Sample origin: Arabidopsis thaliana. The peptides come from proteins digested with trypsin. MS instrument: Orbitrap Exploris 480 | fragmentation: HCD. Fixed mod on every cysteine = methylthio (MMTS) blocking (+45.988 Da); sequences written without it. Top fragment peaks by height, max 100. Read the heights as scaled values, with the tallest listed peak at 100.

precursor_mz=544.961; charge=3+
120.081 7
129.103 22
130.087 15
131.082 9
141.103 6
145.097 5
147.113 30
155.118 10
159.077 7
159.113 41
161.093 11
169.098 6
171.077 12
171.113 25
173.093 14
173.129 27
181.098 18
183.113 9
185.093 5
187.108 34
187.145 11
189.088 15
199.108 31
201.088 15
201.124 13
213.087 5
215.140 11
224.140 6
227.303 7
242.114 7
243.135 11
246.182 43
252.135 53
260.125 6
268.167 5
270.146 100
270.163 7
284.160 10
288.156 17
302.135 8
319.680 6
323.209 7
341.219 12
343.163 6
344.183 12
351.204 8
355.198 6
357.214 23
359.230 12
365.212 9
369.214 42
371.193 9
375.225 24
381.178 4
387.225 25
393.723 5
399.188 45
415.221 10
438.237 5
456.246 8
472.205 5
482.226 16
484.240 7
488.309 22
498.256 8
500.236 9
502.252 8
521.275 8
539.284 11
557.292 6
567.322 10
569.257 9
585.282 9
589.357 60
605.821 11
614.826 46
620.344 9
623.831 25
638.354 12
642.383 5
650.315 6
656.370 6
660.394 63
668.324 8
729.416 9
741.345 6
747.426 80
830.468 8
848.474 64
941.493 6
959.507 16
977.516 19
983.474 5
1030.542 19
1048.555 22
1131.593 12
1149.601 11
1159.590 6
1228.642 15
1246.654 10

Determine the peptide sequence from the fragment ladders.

The neutral mass is 1631.861 Da for the 3+ precursor at m/z 544.961.

y ladder (C-terminus first), start = water + proton (19.018):
y1 147.113: +128.095 = K
y2 246.182: +99.069 = V
y3 375.225: +129.043 = E
y4 488.309: +113.084 = L/I
y5 589.357: +101.048 = T
y6 660.394: +71.037 = A
y7 747.426: +87.032 = S
y8 848.474: +101.048 = T
y9 977.516: +129.042 = E
y10 1048.555: +71.039 = A
y11 1149.601: +101.046 = T
y12 1246.654: +97.053 = P
Subtracting the last y ion from MH+: 386.21 = an unread stretch

b-ion series, N-terminus onward, starting at 1.007 (a proton):
b2 187.108: +186.101 = a gap, perhaps S + V
b3 288.156: +101.048 = T
b4 387.225: +99.069 = V

Together the steps give (186.101 Da)TVPTAETSATLEVK, with each open stretch written as its mass. L = Leu or Ile.

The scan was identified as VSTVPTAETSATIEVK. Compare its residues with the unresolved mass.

The gap of 186.101 is VS, calculated 186.100.
The whole peptide comes to 1631.862 Da, against 1631.861 measured.

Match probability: 0.99
Ion assignments:
* 129.103 = y1-H2O
* 130.087 = y1-NH3
* 131.082 = SA-CO internal
* 145.097 = TA-CO internal
* 147.113 = y1
* 159.077 = SA internal
* 159.113 = a2
* 161.093 = ST-CO internal
* 169.098 = b2-H2O
* 171.077 = ST-H2O internal
* 171.113 = PT-CO internal
* 173.093 = TA internal
* 173.129 = TV-CO internal
* 181.098 = PT-H2O internal
* 183.113 = TV-H2O internal
* 187.108 = b2
* 187.145 = TI-CO internal
* 189.088 = ST internal
* 199.108 = PT internal
* 201.088 = AE internal
* 201.124 = TV internal
* 215.140 = TI internal
* 242.114 = TSA-H2O internal
* 243.135 = IE internal
* 246.182 = y2
* 260.125 = TSA internal
* 270.146 = b3-H2O
* 288.156 = b3
* 302.135 = TAE internal
* 344.183 = TIE internal
* 357.214 = y3-H2O
* 359.230 = a4
* 365.212 = y7-H2O 2+
* 369.214 = b4-H2O
* 375.225 = y3
* 387.225 = b4
* 399.188 = PTAE internal
* 415.221 = ATIE internal
* 488.309 = y4
* 500.236 = PTAET internal
* 539.284 = p-NH3 3+
* 589.357 = y5
* 614.826 = y12-H2O 2+
* 623.831 = y12 2+
* 638.354 = b7-H2O
* 642.383 = y6-H2O
* 660.394 = y6
* 729.416 = y7-H2O
* 747.426 = y7
* 830.468 = y8-H2O
* 848.474 = y8
* 959.507 = y9-H2O
* 977.516 = y9
* 1030.542 = y10-H2O
* 1048.555 = y10
* 1131.593 = y11-H2O
* 1149.601 = y11
* 1228.642 = y12-H2O
* 1246.654 = y12